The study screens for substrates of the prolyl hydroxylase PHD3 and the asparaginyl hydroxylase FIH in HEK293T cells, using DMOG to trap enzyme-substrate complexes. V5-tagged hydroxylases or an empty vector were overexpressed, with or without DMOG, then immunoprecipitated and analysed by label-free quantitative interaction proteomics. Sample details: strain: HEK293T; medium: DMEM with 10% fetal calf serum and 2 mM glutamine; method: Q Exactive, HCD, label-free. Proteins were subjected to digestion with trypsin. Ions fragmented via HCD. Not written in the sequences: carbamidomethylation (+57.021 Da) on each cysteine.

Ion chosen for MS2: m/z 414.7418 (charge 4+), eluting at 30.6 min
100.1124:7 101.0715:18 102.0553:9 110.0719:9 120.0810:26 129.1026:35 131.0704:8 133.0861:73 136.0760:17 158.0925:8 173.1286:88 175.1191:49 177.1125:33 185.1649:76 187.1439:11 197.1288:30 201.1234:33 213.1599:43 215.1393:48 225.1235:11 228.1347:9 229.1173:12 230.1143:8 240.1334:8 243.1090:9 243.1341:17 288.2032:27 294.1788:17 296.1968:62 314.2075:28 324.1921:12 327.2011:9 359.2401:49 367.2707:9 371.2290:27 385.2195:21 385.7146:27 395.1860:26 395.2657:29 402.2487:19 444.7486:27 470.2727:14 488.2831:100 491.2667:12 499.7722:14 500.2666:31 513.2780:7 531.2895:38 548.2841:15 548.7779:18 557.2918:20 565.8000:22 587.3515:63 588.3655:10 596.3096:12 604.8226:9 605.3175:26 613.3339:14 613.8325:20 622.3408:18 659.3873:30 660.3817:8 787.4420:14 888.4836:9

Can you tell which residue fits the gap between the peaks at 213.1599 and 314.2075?
The peaks are 101.0476 apart, matching threonine (T) with residue mass 101.0477.

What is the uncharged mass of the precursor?
Using (m/z − 1.00728) × 4, the mass is 1654.938 Da.

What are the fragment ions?
175.12 is y(1) +R; 288.20 is y(2) +L; 402.25 is y(3) +N; 531.29 is y(4) +E; 659.39 is y(5) +K; 787.44 is y(6) +Q; 888.48 is y(7) +T; 444.75 is y(7)²⁺; 565.80 is y(9)²⁺ +NQ; 622.34 is y(10)²⁺ +I; 213.16 is b(2) +VL; 314.21 is b(3) +T; 158.09 is y(1)-NH3; 385.22 is y(3)-NH3; 513.28 is y(4)-H2O; 385.71 is y(6)-NH3²⁺; 499.77 is y(8)-H2O²⁺; 500.27 is y(8)-NH3²⁺; 557.29 is y(9)-NH3²⁺; 613.33 is y(10)-H2O²⁺; 613.83 is y(10)-NH3²⁺; 296.20 is b(3)-H2O; 395.27 is b(4)-H2O; 185.16 is a(2); 173.13 is TV-CO internal; 187.14 is LT-CO internal; 197.13 is LT-H2O internal; 201.12 is TV internal; 215.14 is LT internal; 228.13 is IN internal; 230.11 is QT internal; 243.11 is NQ internal; 327.20 is VIN internal; 101.07 is Q immonium; 102.06 is E immonium

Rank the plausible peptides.
VLTVINQTQKENLR, probability 99%

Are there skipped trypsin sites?
The peptide has 1, after K10.